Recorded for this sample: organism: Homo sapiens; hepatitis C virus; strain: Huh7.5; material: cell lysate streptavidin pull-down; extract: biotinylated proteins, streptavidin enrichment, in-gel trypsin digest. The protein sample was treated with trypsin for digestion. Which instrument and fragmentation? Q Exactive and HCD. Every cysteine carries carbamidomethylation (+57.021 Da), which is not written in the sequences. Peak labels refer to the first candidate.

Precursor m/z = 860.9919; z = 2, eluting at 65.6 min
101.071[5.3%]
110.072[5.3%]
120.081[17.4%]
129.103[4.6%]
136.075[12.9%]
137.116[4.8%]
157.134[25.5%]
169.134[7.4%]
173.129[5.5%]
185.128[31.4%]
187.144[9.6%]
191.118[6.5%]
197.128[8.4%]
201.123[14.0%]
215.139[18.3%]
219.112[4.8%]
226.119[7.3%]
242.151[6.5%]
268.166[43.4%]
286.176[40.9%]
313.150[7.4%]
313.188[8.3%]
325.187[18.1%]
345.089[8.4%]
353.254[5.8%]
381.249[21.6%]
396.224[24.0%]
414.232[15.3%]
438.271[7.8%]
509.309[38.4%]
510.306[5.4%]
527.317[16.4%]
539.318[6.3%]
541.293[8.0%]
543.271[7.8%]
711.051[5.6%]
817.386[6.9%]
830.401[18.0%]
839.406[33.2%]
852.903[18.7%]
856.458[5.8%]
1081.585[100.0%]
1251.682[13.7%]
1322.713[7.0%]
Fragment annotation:
m/z 101.071: imm(Q)
m/z 137.116: y1-H2O
m/z 157.134: a2
m/z 173.129: internal SI-CO
m/z 185.128: b2
m/z 187.144: internal IT-CO
m/z 197.128: internal IT-H2O
m/z 201.123: internal SI
m/z 215.139: internal IT
m/z 226.119: internal PQ
m/z 242.151: internal IAG
m/z 268.166: b3-H2O
m/z 286.176: b3
m/z 313.150: internal PQS
m/z 381.249: b4-H2O
m/z 396.224: internal GIPQ
m/z 414.232: y3
m/z 509.309: b6-H2O
m/z 527.317: b6
m/z 539.318: internal PQSII
m/z 541.293: y9++
m/z 543.271: y4
m/z 856.458: y7
m/z 1081.585: y9
m/z 1251.682: y11
m/z 1322.713: y12
Peptide matches: {"AITIAGIPQSIIECVK[Label:13C(6)15N(2)]": "99%"}
Modified residues: a heavy SILAC label on K16; Monoisotopic mass: 1719.9684 Da; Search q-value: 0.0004; Source protein: Poly(rC)-binding protein 2 (PCBP2, Q15366)